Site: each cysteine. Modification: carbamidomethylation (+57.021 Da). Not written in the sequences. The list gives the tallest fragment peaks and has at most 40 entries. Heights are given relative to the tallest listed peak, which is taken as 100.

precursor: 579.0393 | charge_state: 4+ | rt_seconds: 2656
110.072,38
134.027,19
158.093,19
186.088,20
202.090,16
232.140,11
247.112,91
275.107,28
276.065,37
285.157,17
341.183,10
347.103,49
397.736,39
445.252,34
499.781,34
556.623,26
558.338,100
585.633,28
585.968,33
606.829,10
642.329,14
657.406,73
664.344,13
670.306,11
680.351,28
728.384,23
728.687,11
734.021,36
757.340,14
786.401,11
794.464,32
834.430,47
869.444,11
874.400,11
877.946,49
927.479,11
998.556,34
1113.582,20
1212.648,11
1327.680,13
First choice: ICN(+0.98)AVSPDKDVDGFHVINVGR
Probability correct: 98%
Modifications: deamidation on N3; Theoretical neutral mass: 2312.1219 Da; Error: +2.7 ppm; Explained intensity: 76%; Backbone bonds with an ion: 15 of 20; Protein match: Bifunctional methylenetetrahydrofolate dehydrogenase/cyclohydrolase, mitochondrial (MTHFD2, P13995)
Peak identities:
558.338  y5+
657.406  y6+
877.946  y16++
347.103  internal CN(+0.98)A
834.430  y15++
397.736  y7++
110.072  imm H
276.065  internal CN(+0.98)
734.021  y20+++
998.556  y9+
445.252  y4+
499.781  y9++
585.968  y16+++ iso1
794.464  y7+
585.633  y16+++
556.623  y15+++
728.384  y13++
1113.582  y10+
158.093  y1-NH3+
642.329  y18+++
664.344  y12++
1327.680  y12+
1212.648  y11+
670.306  internal PDKDVD
232.140  y2+
927.479  y17++
606.829  y11++
341.183  internal PDK

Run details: Source organism: Homo sapiens. The digest was prepared with trypsin. Dissociation method: HCD.